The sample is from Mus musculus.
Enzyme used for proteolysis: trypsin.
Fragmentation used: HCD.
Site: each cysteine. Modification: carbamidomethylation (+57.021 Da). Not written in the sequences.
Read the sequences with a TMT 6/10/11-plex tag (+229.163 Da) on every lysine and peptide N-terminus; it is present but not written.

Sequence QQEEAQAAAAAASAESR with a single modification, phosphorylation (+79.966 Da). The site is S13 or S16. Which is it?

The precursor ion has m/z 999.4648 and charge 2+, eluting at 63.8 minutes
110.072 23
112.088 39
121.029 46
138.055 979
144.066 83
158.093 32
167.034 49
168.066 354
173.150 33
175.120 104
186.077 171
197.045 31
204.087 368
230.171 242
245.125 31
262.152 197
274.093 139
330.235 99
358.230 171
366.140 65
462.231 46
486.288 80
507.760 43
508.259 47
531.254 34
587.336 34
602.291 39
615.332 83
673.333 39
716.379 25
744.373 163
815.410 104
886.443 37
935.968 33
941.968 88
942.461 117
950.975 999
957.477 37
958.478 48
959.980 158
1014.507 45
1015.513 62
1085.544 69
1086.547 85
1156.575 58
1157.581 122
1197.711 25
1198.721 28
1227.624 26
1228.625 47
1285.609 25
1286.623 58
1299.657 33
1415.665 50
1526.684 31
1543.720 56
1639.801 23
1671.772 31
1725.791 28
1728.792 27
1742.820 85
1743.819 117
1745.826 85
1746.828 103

Position of the modification: S13. Written out: QQEEAQAAAAAAS[+79.9663]AESR. The observation of y2 at 262.152 and y4 at 462.231 is consistent with S13 and inconsistent with S16.

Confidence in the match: secure
Labelled peaks:
R-NH3 immonium: 112.088
y1-NH3: 158.093
y1: 175.120
tag ion: 230.171
y2-NH3: 245.125
y2: 262.152
a1: 330.235
b1: 358.230
y4: 462.231
b2: 486.288
y5-H3PO4: 531.254
a3: 587.336
y6-H3PO4: 602.291
b3: 615.332
y7-H3PO4: 673.333
a4: 716.379
b4: 744.373
b5: 815.410
y10-H3PO4: 886.443
y11-H3PO4: 957.477
b7: 1014.507
b8: 1085.544
b8 iso1: 1086.547
b9: 1156.575
b10: 1227.624
y14-H3PO4: 1285.609